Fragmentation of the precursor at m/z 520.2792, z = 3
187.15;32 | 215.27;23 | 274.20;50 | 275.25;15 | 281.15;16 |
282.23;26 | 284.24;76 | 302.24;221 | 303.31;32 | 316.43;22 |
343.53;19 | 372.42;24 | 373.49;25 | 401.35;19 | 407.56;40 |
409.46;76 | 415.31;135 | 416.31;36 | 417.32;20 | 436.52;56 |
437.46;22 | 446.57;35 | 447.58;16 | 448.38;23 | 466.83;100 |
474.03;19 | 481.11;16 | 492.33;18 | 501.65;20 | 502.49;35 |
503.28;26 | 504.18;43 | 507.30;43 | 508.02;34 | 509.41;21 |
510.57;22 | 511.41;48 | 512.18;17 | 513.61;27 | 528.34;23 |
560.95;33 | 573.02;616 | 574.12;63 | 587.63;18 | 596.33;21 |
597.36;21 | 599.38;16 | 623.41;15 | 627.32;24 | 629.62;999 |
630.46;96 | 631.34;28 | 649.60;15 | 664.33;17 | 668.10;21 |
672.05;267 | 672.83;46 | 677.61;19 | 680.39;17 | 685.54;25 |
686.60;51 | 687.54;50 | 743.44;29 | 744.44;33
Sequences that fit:
* DWLLVDADGKTLGR: near certain
Mods: none; Formula: C69H111N19O22; Calculated monoisotopic mass: 1557.8151 Da; Precursor mass error: +0.4 ppm; Explained intensity: 57%; Bonds covered: 5 of 13; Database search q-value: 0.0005; Residues the ladder does not order: D1-W2, A7-R14
Annotation:
187.15;32 none | 215.27;23 none | 274.20;50 a2+ | 275.25;15 none | 281.15;16 none |
282.23;26 none | 284.24;76 b2-H2O+ | 302.24;221 b2+ | 303.31;32 none | 316.43;22 none |
343.53;19 none | 372.42;24 none | 373.49;25 none | 401.35;19 none | 407.56;40 none |
409.46;76 y8++ | 415.31;135 b3+ | 416.31;36 b3+ M+1 | 417.32;20 none | 436.52;56 none |
437.46;22 none | 446.57;35 none | 447.58;16 none | 448.38;23 none | 466.83;100 y9++ |
474.03;19 none | 481.11;16 none | 492.33;18 none | 501.65;20 none | 502.49;35 none |
503.28;26 none | 504.18;43 none | 507.30;43 none | 508.02;34 none | 509.41;21 none |
510.57;22 none | 511.41;48 none | 512.18;17 none | 513.61;27 none | 528.34;23 b4+ |
560.95;33 none | 573.02;616 y11++ | 574.12;63 none | 587.63;18 none | 596.33;21 none |
597.36;21 none | 599.38;16 none | 623.41;15 none | 627.32;24 b5+ | 629.62;999 y12++ |
630.46;96 none | 631.34;28 none | 649.60;15 none | 664.33;17 none | 668.10;21 none |
672.05;267 none | 672.83;46 none | 677.61;19 none | 680.39;17 none | 685.54;25 none |
686.60;51 none | 687.54;50 none | 743.44;29 none | 744.44;33 none

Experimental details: The study's record names Bathymodiolus thermophilus and Bathymodiolus azoricus. Sample details: material: gill tissue. Peptides were generated by digestion with trypsin. Expect fragment mass errors of up to 0.5 m/z.